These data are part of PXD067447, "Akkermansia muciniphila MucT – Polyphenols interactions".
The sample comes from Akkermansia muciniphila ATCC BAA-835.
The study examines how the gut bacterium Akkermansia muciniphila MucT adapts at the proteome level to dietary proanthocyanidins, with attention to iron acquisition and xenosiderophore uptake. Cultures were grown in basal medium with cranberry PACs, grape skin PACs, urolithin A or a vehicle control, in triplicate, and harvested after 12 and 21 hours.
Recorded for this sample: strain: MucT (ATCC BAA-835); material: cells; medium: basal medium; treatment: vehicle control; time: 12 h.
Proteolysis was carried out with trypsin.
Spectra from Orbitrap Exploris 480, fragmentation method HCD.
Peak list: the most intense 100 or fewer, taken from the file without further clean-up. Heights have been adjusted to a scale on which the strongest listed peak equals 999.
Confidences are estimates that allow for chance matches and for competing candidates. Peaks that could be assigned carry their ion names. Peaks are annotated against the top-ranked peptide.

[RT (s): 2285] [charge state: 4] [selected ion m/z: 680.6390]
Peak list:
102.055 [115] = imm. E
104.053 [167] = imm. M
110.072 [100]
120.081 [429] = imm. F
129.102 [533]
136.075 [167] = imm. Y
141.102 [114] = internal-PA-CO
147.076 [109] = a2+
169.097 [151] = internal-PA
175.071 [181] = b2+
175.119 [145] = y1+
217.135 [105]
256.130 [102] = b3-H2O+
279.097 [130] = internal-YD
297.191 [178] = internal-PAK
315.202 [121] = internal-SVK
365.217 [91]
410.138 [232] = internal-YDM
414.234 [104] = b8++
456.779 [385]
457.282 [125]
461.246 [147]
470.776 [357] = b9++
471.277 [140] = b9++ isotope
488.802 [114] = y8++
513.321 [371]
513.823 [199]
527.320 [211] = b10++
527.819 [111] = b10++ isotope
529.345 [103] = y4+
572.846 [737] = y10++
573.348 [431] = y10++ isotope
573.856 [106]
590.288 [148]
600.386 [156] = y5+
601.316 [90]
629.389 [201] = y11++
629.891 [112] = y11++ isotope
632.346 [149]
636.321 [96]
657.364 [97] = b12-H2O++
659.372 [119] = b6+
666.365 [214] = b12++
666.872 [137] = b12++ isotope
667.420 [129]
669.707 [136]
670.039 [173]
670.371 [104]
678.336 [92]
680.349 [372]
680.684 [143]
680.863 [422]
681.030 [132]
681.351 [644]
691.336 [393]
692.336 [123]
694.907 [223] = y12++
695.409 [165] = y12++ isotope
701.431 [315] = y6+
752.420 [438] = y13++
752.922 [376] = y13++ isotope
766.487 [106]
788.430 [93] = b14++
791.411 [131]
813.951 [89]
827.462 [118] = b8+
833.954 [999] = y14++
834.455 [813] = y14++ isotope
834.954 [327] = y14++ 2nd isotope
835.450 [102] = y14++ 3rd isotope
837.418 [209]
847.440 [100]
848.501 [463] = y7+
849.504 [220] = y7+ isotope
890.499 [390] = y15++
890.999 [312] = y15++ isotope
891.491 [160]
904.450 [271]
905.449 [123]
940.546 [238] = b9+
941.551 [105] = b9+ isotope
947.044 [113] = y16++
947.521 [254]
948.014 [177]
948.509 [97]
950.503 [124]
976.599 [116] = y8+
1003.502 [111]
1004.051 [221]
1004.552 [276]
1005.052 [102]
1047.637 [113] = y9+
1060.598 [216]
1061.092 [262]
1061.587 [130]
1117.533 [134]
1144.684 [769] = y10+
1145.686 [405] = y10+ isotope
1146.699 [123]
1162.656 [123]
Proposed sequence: SSVKKEPALIYDMLPAKFTALQLR (prob. 99%)
Matched intensity: 59%
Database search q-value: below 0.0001
Order taken from the database: V3-E6, P7-A8, L21-L23